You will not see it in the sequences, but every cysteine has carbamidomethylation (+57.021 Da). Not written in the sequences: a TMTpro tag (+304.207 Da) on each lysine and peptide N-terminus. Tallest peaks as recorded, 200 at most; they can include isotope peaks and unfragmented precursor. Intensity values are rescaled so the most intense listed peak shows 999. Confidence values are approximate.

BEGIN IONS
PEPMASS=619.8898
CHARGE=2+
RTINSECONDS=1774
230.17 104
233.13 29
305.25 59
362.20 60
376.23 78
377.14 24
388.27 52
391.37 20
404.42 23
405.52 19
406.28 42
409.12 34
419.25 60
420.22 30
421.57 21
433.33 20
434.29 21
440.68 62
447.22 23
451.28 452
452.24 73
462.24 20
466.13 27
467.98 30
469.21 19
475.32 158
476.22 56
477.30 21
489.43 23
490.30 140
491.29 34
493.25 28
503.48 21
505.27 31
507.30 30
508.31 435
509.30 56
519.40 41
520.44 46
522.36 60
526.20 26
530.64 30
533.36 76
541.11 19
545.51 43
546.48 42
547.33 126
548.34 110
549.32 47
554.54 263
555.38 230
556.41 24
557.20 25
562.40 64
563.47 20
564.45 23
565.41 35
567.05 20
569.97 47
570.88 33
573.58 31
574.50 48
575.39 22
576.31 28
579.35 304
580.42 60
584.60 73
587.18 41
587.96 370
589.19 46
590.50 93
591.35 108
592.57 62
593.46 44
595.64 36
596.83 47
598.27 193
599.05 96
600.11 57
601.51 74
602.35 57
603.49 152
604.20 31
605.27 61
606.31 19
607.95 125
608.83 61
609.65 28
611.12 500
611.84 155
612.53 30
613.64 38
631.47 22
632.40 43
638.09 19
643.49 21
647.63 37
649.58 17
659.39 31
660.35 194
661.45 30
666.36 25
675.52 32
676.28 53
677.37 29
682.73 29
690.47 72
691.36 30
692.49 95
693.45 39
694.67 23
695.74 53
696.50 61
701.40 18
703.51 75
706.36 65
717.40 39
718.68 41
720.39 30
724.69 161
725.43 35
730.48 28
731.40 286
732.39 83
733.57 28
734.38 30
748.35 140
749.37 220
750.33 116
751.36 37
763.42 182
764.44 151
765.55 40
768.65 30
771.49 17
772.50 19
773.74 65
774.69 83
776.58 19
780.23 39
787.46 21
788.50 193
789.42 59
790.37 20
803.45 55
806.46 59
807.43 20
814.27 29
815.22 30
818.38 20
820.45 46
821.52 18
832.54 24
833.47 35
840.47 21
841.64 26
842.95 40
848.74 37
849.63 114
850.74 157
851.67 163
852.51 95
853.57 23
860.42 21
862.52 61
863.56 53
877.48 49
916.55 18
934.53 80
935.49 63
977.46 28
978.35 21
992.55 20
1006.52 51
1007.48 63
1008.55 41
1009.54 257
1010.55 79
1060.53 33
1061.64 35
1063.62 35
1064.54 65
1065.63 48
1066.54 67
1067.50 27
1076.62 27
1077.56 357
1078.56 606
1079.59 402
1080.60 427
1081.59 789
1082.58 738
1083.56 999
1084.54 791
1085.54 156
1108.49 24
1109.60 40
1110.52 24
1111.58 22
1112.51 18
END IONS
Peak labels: y1 at 451.28 | y2 at 508.31 | y3 at 579.35 | y4 at 692.49 | y5 at 749.37 | y6 at 877.48 | b1 at 362.20 | b2 at 490.30 | b3 at 547.33 | b4 at 660.35 | b5 at 731.40 | b6 at 788.50 | a2 at 462.24 | p-H2O++ at 611.12 | y1 iso1 at 452.24 | y2 iso1 at 509.30 | y3 iso1 at 580.42 | b4 iso1 at 661.45 | y4 iso1 at 693.45 | y5 iso1 at 750.33 | b6 iso1 at 789.42
Plausible peptides:
1. GQGLAGK [high, 99%]
Mods: only the fixed ones; Calculated mass: 1237.7640 Da; Precursor error: +0.9 ppm; Intensity explained: 20%; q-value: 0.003; From protein: Protein unc-45 homolog A (UNC45A, Q9H3U1); Residues: 405-411; Protein's organism: Homo sapiens; Precursor neutral mass: 1237.765 Da; Peptide ends: one end was not made by the enzyme; Stretches of unproven order: none

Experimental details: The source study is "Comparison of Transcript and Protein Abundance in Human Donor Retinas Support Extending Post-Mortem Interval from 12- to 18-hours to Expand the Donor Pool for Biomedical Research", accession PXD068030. The sample analysed here came from Homo sapiens. Sample details: material: retina (macular punch inferior to fovea); mixed in multiplex: post-mortem interval 12 h and 18 h, 7 donors; fraction: high pH fraction 23% acetonitrile. Proteins were subjected to digestion with trypsin. The fragmentation method was CID, and the measurements were made on Orbitrap Eclipse. Low-resolution MS/MS; allow 0.5 m/z on fragment masses.